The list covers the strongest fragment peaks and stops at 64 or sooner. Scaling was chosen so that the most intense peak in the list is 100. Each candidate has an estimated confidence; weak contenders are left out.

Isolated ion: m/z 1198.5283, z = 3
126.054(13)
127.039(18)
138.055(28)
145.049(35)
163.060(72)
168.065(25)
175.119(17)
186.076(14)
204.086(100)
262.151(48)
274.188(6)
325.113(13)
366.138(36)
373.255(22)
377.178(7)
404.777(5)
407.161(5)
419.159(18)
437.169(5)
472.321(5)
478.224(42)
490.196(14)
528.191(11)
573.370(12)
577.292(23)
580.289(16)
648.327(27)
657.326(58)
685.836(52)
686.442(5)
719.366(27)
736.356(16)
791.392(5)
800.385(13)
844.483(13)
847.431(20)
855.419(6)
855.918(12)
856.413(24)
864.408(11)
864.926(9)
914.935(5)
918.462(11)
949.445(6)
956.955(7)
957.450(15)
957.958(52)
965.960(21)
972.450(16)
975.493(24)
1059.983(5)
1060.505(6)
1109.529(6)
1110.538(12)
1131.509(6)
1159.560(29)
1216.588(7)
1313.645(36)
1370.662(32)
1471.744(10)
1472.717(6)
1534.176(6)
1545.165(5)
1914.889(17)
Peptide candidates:
1) [Acetyl]-AC[Carbamidomethyl]LTAGSGSDTFMFYNTGAQTGPGPSGAQAAVTDSR (almost certain, 99%)
Modifications: acetylation on the N-terminus and carbamidomethylation on C2
Molecular formula: C150H229N43O56S2
Monoisotopic mass: 3592.5835 Da
Mass error: -5.7 ppm
Matched intensity: 46%
Cleavages seen: 18 of 35
Species: Homo sapiens
Marked peaks: {"y1": 175.119, "y2": 262.151, "y3": 377.178, "y4": 478.224, "y5": 577.292, "y12^2+": 580.289, "y6": 648.327, "y14^2+": 657.326, "y15^2+": 685.836, "y7": 719.366, "y16^2+": 736.356, "y17-H2O^2+": 791.392, "y17^2+": 800.385, "y8": 847.431, "y19-H2O^2+": 855.419, "y19-H2O^2+ M+1": 855.918, "y19-H2O^2+ M+2": 856.413, "y19^2+": 864.408, "y20^2+": 914.935, "y9": 918.462, "y10": 975.493, "y12": 1159.560, "y13": 1216.588, "y14": 1313.645, "y15": 1370.662, "y32-NH3^2+": 1545.165}

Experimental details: Sample from Homo sapiens. Protein digestion was performed with trypsin. The fragmentation method was HCD.